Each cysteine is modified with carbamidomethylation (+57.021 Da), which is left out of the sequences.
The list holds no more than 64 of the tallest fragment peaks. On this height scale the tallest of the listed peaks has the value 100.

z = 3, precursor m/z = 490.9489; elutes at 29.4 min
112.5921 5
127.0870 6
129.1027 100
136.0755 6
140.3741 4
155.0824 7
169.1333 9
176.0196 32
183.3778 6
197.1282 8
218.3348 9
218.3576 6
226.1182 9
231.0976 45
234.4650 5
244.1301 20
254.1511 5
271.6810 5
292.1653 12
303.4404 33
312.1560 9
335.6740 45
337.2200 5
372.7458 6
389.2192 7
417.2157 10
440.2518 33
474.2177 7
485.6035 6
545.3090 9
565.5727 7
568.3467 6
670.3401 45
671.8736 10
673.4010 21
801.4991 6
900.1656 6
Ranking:
1) KGPVYKKPVDKPD: firm, 99%
Mods: none
Molecular formula: C68H111N17O19
Monoisotopic mass: 1469.8242 Da
Explained intensity: 44%
Source protein: [histone H3]-lysine(36) N-trimethyltransferase (Dvir\GJ13235, B4LGJ8)
Protein positions: 1993-2005
Neutral mass: 1469.825 Da
Order not fixed by the main ion series: G2-Y5, P8-V9, D10-K11, P12-D13
What each peak is: imm. Y 136.0755 | y_2+ 231.0976 | int GPV 254.1511 | int PVD 312.1560 | y_6++ 335.6740 | int GPVY 417.2157 | int KPVD 440.2518 | y_4+ 474.2177 | b_5+ 545.3090 | y_6+ 670.3401 | y_12++ 671.8736 | b_6+ 673.4010 | b_7+ 801.4991

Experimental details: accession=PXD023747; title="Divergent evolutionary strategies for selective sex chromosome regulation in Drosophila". Sample source (organism): Drosophila virilis. Sample conditions: treatment: FLAG-only control pull-down; extract: anti-FLAG affinity purification, on-bead tryptic digest. Proteolysis: trypsin. Recorded with HCD fragmentation (instrument: Q Exactive HF).